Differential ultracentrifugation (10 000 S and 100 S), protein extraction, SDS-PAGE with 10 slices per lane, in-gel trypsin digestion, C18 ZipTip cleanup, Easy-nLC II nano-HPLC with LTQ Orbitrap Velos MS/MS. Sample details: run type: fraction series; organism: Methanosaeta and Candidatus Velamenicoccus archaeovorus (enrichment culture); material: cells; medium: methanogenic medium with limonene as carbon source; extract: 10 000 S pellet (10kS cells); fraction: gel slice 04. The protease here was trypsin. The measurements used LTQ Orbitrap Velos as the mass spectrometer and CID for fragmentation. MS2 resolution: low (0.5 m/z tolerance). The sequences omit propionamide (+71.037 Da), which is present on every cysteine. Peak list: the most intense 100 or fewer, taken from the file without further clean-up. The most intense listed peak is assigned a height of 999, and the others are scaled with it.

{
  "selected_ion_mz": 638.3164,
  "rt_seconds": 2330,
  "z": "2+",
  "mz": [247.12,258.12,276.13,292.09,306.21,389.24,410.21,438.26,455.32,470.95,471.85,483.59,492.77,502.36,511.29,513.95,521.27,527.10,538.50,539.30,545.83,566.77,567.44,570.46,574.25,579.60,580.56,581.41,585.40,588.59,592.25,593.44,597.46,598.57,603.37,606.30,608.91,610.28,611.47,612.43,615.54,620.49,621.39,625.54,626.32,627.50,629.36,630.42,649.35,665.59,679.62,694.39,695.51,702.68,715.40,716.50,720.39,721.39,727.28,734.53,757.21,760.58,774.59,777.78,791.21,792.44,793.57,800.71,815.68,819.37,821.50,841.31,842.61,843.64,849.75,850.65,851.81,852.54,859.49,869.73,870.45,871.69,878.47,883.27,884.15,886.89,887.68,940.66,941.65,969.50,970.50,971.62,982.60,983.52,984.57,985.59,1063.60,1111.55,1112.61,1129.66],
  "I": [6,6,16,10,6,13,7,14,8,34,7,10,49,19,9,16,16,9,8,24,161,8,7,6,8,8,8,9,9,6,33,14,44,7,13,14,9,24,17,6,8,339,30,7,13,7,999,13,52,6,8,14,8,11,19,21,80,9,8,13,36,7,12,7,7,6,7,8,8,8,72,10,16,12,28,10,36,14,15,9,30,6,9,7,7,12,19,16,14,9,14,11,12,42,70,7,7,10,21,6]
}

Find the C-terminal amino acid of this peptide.
K = lysine.

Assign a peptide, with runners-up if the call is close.
1. QYYTAM(+15.99)ILEK (prob. 0.99)

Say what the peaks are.
649.35 (y5), 720.39 (y6), 821.50 (y7), 984.57 (y8), 492.77 (y8 2+), 539.30 (b4-NH3), 610.28 (b5-NH3), 757.21 (b6-NH3), 870.45 (b7-NH3), 983.52 (b8-NH3), 1112.61 (b9-NH3), 629.36 (precursor-H2O 2+), 721.39 (y6 isotope), 985.59 (y8 isotope)

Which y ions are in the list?
y5, y6, y7 and y8.

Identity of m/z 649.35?
m/z 649.35 corresponds to y5, i.e. the last 5 residues (MILEK), charge 1+.